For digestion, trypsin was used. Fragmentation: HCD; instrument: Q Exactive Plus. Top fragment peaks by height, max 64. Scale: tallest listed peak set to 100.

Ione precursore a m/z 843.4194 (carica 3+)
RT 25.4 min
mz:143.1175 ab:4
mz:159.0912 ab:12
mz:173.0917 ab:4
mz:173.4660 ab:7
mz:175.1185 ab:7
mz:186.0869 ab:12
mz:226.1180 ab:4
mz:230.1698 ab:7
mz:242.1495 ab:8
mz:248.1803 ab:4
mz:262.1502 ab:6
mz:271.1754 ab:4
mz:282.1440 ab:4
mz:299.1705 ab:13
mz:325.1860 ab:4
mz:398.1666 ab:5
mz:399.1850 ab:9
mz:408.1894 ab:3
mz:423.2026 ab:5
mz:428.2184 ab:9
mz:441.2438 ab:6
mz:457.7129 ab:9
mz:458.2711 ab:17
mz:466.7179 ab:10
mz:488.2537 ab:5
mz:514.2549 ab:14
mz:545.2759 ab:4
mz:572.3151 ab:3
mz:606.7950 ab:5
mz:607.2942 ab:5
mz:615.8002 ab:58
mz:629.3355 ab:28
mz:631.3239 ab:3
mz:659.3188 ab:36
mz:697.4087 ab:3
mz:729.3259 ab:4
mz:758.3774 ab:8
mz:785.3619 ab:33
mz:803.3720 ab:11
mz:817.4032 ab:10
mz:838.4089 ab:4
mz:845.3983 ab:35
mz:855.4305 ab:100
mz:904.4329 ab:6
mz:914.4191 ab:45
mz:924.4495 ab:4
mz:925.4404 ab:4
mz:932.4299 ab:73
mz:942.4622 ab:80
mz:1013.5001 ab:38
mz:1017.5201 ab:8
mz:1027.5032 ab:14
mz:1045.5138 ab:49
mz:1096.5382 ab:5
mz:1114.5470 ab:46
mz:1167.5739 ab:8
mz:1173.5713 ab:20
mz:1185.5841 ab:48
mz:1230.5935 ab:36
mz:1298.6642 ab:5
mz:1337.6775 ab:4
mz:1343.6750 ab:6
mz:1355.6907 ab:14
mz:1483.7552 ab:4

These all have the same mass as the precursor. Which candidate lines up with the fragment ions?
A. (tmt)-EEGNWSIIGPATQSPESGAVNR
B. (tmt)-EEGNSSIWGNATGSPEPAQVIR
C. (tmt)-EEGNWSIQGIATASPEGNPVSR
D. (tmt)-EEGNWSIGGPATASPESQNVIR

Answer: C

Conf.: firm, 99%
Explained peaks:
- y1 +R, 175.1185
- y2 +S, 262.1502
- y4 +PV, 458.2711
- y5 +N, 572.3151
- y6 +G, 629.3355
- y7 +E, 758.3774
- y8 +P, 855.4305
- y8++, 428.2184
- y9 +S, 942.4622
- y10 +A, 1013.5001
- y11 +T, 1114.5470
- y12 +A, 1185.5841
- y13 +I, 1298.6642
- y14 +G, 1355.6907
- y15 +Q, 1483.7552
- b2 +(tmt)-EE, 488.2537
- b3 +G, 545.2759
- b4 +N, 659.3188
- b5 +W, 845.3983
- b6 +S, 932.4299
- b7 +I, 1045.5138
- b8 +Q, 1173.5713
- b9 +G, 1230.5935
- b10 +I, 1343.6750
- y4-NH3, 441.2438
- y8-NH3, 838.4089
- y9-H2O, 924.4495
- y9-NH3, 925.4404
- y11-H2O, 1096.5382
- y12-H2O, 1167.5739
- y14-H2O, 1337.6775
- b6-H2O, 914.4191
- b7-H2O, 1027.5032
- a4, 631.3239
- a5, 817.4032
- a6, 904.4329
- a7, 1017.5201
- internal-AT, 173.0917
- internal-QG, 186.0869
- internal-IQ, 242.1495
- internal-IQG, 299.1705
- internal-PEGN, 398.1666
- immonium W, 159.0912
- whole tag, 230.1698